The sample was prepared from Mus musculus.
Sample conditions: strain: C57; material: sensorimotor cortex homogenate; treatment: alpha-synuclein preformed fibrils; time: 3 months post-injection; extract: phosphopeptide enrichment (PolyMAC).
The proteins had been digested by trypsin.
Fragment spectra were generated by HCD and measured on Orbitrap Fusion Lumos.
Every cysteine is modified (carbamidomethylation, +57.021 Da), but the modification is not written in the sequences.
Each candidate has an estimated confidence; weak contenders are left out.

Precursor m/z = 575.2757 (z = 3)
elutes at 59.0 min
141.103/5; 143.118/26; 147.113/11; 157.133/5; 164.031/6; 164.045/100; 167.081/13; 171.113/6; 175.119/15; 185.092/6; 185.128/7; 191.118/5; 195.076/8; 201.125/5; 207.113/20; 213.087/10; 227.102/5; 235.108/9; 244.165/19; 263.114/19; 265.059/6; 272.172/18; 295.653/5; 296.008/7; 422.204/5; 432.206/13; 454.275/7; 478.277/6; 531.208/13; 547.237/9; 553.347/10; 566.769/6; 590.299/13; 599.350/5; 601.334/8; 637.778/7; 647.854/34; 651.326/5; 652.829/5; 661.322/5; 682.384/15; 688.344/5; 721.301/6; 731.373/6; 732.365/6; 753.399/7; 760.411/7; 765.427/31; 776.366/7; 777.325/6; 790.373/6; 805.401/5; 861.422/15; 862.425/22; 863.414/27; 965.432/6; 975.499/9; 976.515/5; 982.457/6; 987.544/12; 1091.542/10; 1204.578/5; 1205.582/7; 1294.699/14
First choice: LQESFQGAPDVIS(+79.97)PR (fairly confident)
Modifications: phosphorylation on S13 | Molecular formula: C72H115N20O27P | Calculated monoisotopic mass: 1722.7978 Da | Mass error: +4.3 ppm | Intensity explained: 20% | Cleavages seen: 5 of 14 | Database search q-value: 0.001 | From protein: Tripartite motif-containing protein 46 (Trim46, Q7TNM2) | Organism: Mus musculus | Observed mass: 1722.805 Da | Order taken from the database: L1-G7, P9-D10, V11-S13
Labelled peaks:
| m/z | ion |
|---|---|
| 765.427 | y7-H3PO4+ |
| 863.414 | y7+ |
| 272.172 | y2+ |
| 175.119 | y1+ |
| 861.422 | b8+ |
| 432.206 | y7++ |
| 553.347 | y5-H3PO4+ |
| 454.275 | y4-H3PO4+ |
| 790.373 | b7+ |
| 651.326 | y5+ |